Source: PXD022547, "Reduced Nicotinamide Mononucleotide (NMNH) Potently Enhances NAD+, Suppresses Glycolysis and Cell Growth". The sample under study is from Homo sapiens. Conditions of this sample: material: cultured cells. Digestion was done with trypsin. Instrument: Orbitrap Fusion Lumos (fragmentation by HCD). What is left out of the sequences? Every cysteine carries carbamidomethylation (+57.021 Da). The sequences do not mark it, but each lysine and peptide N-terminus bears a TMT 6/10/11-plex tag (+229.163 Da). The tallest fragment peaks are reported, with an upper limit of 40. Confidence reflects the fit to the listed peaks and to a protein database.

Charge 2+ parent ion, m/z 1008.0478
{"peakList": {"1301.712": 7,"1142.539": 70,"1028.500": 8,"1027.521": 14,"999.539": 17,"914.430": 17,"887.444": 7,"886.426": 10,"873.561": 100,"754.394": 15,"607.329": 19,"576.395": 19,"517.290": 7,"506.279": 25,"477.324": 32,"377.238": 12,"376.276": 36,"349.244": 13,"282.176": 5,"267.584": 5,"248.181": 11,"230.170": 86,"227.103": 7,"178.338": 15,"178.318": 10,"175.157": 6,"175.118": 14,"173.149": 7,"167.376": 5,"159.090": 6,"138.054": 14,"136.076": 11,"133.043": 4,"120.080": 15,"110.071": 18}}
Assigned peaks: {"376.276": "y1 +K", "477.324": "y2 +T", "576.395": "y3 +V", "873.561": "y6 +PSL", "377.238": "b1 +F", "506.279": "b2 +E", "607.329": "b3 +T", "754.394": "b4 +F", "914.430": "b5 +C", "1027.521": "b6 +L", "1142.539": "b7 +D", "349.244": "a1", "999.539": "prec-NH3(2+)", "120.080": "immonium F", "133.043": "immonium C(cam)", "230.170": "cleaved tag"}
Candidate sequences:
1) FETFCLDPSLVTK - 99%
Modifications: only the fixed ones | Formula: C87[13C]8H149N17[15N]2O26S | Matched intensity: 74% | Bonds covered: 10 of 12 | Measured neutral mass: 2014.081 Da | Residues the ladder does not order: P8-L10